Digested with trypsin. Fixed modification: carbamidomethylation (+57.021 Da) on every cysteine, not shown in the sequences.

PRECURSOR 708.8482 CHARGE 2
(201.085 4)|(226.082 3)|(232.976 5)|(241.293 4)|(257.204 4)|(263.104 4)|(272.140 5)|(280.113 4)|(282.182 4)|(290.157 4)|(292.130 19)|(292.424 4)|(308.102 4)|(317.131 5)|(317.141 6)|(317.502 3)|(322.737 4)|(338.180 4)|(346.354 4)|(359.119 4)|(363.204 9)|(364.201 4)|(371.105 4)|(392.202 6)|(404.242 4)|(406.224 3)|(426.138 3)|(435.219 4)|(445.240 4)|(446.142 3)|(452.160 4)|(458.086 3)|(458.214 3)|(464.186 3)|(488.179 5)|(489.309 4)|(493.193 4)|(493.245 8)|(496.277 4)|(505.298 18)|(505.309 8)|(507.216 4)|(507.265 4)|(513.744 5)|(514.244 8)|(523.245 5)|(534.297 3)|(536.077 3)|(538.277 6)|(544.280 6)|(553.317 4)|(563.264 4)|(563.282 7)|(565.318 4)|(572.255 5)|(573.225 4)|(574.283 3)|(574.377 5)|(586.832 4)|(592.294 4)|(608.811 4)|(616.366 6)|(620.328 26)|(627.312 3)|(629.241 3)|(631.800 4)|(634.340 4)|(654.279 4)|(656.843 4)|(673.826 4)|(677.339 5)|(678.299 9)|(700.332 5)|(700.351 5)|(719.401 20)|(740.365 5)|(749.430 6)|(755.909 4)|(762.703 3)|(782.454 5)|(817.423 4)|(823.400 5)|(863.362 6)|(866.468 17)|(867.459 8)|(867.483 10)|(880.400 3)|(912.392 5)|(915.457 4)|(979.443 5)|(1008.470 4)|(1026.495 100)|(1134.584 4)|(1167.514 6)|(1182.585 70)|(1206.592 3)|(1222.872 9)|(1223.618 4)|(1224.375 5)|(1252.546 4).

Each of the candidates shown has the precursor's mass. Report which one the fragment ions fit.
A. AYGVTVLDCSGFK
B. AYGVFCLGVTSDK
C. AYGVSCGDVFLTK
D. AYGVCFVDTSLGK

D fits best.

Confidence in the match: firm, 99%
Ion assignments:
- 292.130: b3
- 317.131: int(GVC)
- 505.298: y5
- 513.744: y9²⁺
- 563.282: y10²⁺
- 620.328: y6
- 700.332: parent-NH3²⁺
- 719.401: y7
- 866.468: y8
- 912.392: b8
- 1008.470: y9-H2O
- 1026.495: y9
- 1182.585: y11
- 1252.546: b12-H2O